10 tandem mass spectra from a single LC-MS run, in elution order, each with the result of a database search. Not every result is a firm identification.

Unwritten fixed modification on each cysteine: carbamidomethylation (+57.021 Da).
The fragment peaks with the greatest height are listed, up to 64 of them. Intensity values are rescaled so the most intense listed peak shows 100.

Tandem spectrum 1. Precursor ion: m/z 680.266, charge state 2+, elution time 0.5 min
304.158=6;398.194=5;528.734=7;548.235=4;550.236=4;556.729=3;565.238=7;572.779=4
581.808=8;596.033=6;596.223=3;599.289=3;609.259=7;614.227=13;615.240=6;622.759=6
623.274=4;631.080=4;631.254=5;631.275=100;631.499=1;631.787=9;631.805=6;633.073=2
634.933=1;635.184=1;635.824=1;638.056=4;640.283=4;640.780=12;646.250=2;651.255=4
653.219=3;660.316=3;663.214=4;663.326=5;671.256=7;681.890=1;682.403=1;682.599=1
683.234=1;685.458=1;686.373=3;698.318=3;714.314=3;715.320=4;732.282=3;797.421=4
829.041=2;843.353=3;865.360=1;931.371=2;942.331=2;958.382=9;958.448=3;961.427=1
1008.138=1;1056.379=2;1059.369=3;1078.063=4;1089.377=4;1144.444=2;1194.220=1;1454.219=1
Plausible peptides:
  RNTSAS[Phospho]DEDER, high
  RNTS[Phospho]ASDEDER, very low
Modified residues: phosphorylation on S6; Precursor neutral mass: 1358.517 Da
Explained peaks, assuming the first:
ion	m/z
y2	304.158
y4	548.235
b6-H3PO4	599.289
precursor-H3PO4²⁺	631.275
precursor-H2O²⁺	671.256
b7-H3PO4	714.314
y6-H3PO4	732.282
b8-H3PO4	843.353
b9-H3PO4	958.382
b9	1056.379
y9	1089.377

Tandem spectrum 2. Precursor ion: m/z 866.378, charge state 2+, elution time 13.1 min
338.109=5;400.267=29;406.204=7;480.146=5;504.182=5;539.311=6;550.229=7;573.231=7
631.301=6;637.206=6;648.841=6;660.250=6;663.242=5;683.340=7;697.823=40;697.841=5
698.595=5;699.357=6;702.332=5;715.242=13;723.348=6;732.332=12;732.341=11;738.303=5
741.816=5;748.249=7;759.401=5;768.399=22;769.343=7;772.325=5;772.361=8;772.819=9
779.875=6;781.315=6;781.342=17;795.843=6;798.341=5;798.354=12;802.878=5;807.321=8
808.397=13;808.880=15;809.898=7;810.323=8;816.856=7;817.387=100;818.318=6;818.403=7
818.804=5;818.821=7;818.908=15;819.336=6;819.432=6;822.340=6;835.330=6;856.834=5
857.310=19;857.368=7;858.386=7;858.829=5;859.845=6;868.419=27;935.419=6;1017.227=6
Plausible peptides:
  VAS[Phospho]PSQGQVGSSS[Phospho]PKR, moderate
  VAS[Phospho]PSQGQVGS[Phospho]SSPKR, very low
  VAS[Phospho]PSQGQVGSS[Phospho]SPKR, very low
Precursor neutral mass: 1730.741 Da
Explained peaks, assuming the first:
ion	m/z
b3	338.109
y3	400.267
S[Phospho]PSQ internal	480.146
b5-H2O	504.182
y4-NH3	550.229
y13-H3PO4²⁺	648.841
y13²⁺	697.823
y14-H3PO4²⁺	732.332
y14-H2O²⁺	772.325
y14-NH3²⁺	772.819
y14²⁺	781.315
y7	798.354
y15²⁺	816.856
precursor-H3PO4²⁺	817.387
b8-NH3	818.318
b8	835.330
precursor-H2O²⁺	857.368

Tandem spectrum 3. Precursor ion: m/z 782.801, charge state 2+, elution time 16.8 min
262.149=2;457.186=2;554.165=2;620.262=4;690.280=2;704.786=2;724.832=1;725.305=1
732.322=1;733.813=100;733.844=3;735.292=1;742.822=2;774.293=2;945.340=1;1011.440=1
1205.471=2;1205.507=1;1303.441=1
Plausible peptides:
  S[Phospho]RDDLYDQDDSR, high
Modified residues: phosphorylation on S1; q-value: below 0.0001; Precursor neutral mass: 1563.587 Da
Explained peaks:
ion	m/z
y2	262.149
b4	554.165
y5	620.262
b6-H3PO4	732.322
precursor-H3PO4²⁺	733.813
y6	735.292
precursor-NH3²⁺	774.293
b7	945.340
y8	1011.440
b10-H3PO4	1205.471
b10	1303.441

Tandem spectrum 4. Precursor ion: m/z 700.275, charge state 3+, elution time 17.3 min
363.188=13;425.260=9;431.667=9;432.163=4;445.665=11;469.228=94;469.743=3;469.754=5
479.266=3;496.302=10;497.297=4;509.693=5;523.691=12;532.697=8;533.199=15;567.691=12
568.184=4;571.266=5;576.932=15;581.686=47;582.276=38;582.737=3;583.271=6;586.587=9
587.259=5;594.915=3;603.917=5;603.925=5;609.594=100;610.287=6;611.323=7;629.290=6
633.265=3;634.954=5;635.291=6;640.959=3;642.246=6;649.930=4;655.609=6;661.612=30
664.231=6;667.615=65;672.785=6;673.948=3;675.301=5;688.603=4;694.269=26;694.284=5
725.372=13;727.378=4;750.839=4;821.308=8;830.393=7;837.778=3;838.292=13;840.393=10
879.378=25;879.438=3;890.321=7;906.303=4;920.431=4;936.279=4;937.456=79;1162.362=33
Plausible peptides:
  SSS[Phospho]PCRT[Phospho]PEPDNDAHLR, low
  S[Phospho]SSPCRT[Phospho]PEPDNDAHLR, very low
  SS[Phospho]SPCRT[Phospho]PEPDNDAHLR, very low
Precursor neutral mass: 2097.803 Da
Explained peaks, assuming the first:
ion	m/z
y6²⁺	363.188
y3	425.260
y8²⁺	469.228
y4-NH3	479.266
y4	496.302
b9-H3PO4²⁺	532.697
b9²⁺	581.686
y10²⁺	582.276
y14³⁺	586.587
y5	611.323
precursor-H3PO4³⁺	667.615
y11²⁺	672.785
precursor-H2O³⁺	694.269
y6	725.372
y12²⁺	750.839
PCRT[Phospho]PE internal	821.308
y14-H3PO4²⁺	830.393
b14²⁺	837.778
b7-H3PO4	838.292
y7	840.393
y14²⁺	879.378
b15²⁺	906.303
y8-NH3	920.431
b7	936.279
y8	937.456
b9	1162.362

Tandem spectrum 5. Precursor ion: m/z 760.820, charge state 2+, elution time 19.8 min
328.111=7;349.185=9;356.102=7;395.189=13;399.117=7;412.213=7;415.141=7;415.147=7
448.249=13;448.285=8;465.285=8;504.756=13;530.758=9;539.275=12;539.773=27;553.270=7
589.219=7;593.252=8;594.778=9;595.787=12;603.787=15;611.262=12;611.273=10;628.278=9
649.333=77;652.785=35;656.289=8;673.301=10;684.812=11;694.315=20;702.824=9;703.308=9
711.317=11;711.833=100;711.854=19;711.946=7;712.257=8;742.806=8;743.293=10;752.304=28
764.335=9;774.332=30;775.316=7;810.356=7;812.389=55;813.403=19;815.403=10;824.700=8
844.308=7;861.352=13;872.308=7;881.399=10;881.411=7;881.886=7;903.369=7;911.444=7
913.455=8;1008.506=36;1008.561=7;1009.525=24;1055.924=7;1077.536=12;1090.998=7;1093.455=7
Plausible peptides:
  SEES[Phospho]PVYSNSSVR, very high
Modified residues: phosphorylation on S4; Precursor neutral mass: 1519.625 Da
Explained peaks:
ion	m/z
b3-H2O	328.111
b4-H3PO4	415.147
y4	448.249
y9²⁺	504.756
y10-H3PO4²⁺	539.275
y11-H3PO4²⁺	603.787
b6-H3PO4	611.262
y6	649.333
y11²⁺	652.785
precursor-H3PO4²⁺	711.833
precursor-NH3²⁺	752.304
b7-H3PO4	774.332
y7	812.389
a7	844.308
b8-H3PO4	861.352
b7	872.308
y8	911.444
y9	1008.506
y10-H3PO4	1077.536

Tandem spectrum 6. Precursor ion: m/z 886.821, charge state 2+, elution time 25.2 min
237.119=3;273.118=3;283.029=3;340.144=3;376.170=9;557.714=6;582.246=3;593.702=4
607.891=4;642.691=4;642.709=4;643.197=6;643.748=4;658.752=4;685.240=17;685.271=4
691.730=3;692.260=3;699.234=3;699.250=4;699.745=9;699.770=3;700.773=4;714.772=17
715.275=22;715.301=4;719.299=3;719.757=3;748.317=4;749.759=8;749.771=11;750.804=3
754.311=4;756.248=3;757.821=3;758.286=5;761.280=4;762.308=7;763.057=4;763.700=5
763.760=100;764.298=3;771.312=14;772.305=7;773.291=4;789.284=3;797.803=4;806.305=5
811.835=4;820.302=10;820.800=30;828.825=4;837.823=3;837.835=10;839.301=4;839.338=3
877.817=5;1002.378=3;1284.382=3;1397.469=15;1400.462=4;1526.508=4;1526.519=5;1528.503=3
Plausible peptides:
  NSATCHSEDS[Phospho]DLEID, high
Modified residues: phosphorylation on S10; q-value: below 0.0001; Precursor neutral mass: 1771.627 Da
Explained peaks:
ion	m/z
b3	273.118
DS[Phospho] internal	283.029
y3	376.170
b11-H3PO4²⁺	593.702
b11²⁺	642.691
b11²⁺ M+1	643.197
b12²⁺	699.234
b13-H3PO4²⁺	714.772
b13-H3PO4²⁺ M+1	715.275
b7	758.286
b13²⁺	763.760
b14-H3PO4²⁺	771.312
b14²⁺	820.302
y14-H2O²⁺	820.800
precursor-H3PO4²⁺	837.835
precursor-H2O²⁺	877.817
b11	1284.382
b12	1397.469
b13	1526.508

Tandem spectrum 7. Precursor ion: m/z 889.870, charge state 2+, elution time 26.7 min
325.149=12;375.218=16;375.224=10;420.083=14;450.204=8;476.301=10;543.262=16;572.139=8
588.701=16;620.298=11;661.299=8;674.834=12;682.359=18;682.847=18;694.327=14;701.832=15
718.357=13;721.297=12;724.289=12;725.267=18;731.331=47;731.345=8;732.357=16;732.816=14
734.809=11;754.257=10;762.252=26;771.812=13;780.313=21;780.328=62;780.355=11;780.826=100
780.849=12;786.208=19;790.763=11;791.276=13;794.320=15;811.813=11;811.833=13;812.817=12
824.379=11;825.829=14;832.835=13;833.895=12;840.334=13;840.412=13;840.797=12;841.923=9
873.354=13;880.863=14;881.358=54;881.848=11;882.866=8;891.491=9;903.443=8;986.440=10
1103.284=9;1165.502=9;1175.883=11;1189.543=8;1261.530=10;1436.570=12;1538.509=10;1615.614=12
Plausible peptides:
  VGMGSSY[Phospho]NGQDEVDIK, moderate
  VGMGSS[Phospho]YNGQDEVDIK, very low
  VGMGS[Phospho]SYNGQDEVDIK, very low
Precursor neutral mass: 1777.725 Da
Explained peaks, assuming the first:
ion	m/z
y3	375.224
y6	718.357
b7	762.252
y14²⁺	811.833
y15²⁺	840.334
precursor-H2O²⁺	880.863
precursor-NH3²⁺	881.358
y8	903.443
b15-NH3	1615.614

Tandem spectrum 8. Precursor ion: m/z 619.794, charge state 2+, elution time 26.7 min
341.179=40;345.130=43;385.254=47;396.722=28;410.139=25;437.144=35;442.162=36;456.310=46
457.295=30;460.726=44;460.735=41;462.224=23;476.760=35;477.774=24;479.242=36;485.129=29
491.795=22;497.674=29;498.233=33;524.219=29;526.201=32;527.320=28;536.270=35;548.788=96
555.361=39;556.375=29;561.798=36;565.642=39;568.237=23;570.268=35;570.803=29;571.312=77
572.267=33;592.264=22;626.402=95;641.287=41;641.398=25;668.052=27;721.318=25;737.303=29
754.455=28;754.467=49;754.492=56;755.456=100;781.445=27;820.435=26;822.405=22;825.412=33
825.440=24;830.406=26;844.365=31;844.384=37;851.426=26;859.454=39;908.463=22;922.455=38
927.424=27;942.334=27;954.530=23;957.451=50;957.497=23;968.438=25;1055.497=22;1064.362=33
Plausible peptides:
  TSS[Phospho]EQAVALPR, low
  TS[Phospho]SEQAVALPR, very low
  T[Phospho]SSEQAVALPR, very low
Precursor neutral mass: 1237.573 Da
Explained peaks, assuming the first:
ion	m/z
y3	385.254
y9-H3PO4²⁺	476.760
b4	485.129
y5	555.361
precursor-H3PO4²⁺	570.803
y6	626.402
y7	754.455

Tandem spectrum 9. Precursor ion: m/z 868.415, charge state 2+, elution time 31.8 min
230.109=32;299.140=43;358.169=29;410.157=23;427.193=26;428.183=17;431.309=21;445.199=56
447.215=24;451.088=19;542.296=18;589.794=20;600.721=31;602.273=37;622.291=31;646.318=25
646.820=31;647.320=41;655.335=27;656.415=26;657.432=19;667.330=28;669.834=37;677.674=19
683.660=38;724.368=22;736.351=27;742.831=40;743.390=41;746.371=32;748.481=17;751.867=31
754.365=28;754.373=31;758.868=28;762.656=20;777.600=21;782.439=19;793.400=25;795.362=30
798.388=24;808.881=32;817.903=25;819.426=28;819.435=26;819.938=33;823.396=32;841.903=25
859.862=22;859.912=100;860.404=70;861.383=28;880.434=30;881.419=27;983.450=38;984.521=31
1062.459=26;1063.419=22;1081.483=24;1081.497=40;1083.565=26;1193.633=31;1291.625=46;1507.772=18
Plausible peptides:
  TQQSPISNGS[Phospho]PELGIK, high
Modified residues: phosphorylation on S10; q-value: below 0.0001; Precursor neutral mass: 1734.815 Da
Explained peaks:
ion	m/z
b2	230.109
b3	358.169
b4-H2O	427.193
b4-NH3	428.183
b4	445.199
y12²⁺	646.318
y12²⁺ M+1	646.820
y12²⁺ M+2	647.320
b6	655.335
b7-H2O	724.368
y8-H3PO4	782.439
y15-H2O²⁺	808.881
y15²⁺	817.903
precursor-H3PO4²⁺	819.426
y7	823.396
precursor-NH3²⁺	859.912
y8	880.434
b10-NH3	1063.419
y10	1081.497
y12-H3PO4	1193.633
y12	1291.625

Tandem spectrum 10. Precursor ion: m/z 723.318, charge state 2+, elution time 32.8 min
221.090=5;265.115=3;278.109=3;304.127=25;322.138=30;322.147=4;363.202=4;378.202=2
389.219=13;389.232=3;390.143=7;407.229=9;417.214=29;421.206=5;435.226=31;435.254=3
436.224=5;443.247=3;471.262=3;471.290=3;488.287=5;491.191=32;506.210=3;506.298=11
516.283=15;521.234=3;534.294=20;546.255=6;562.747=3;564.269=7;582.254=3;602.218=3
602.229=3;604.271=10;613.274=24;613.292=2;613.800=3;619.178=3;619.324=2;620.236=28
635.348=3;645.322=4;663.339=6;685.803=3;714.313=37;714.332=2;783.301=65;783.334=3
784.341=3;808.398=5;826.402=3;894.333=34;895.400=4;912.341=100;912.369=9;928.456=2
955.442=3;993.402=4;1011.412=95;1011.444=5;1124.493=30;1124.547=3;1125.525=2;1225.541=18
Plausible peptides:
  GYTLVEYETY[Phospho]K, very high
Modified residues: phosphorylation on Y10; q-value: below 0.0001; Precursor neutral mass: 1444.621 Da
Explained peaks:
ion	m/z
b2	221.090
b3-H2O	304.127
b3	322.138
YTL internal	378.202
y2	390.143
a4	407.229
b4-H2O	417.214
b4	435.226
y3	491.191
y7²⁺	506.210
a5	506.298
b5-H2O	516.283
b5	534.294
y8²⁺	562.747
y4-H2O	602.218
y9-H2O²⁺	604.271
y9²⁺	613.274
y4	620.236
b6-H2O	645.322
b6	663.339
y10-H2O²⁺	685.803
precursor-H2O²⁺	714.313
y5	783.301
b7-H2O	808.398
b7	826.402
y6-H2O	894.333
y6	912.341
b8	955.442
y7-H2O	993.402
y7	1011.412
y8	1124.493
y9	1225.541

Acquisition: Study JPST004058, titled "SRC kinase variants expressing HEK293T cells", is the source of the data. The sample was prepared from Homo sapiens. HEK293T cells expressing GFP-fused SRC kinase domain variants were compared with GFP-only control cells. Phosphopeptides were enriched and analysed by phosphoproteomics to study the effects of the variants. Experimental condition: strain: HEK293T; material: cell lysate; extract: TiO2 phosphopeptide enrichment. Digestion of the proteins employed trypsin.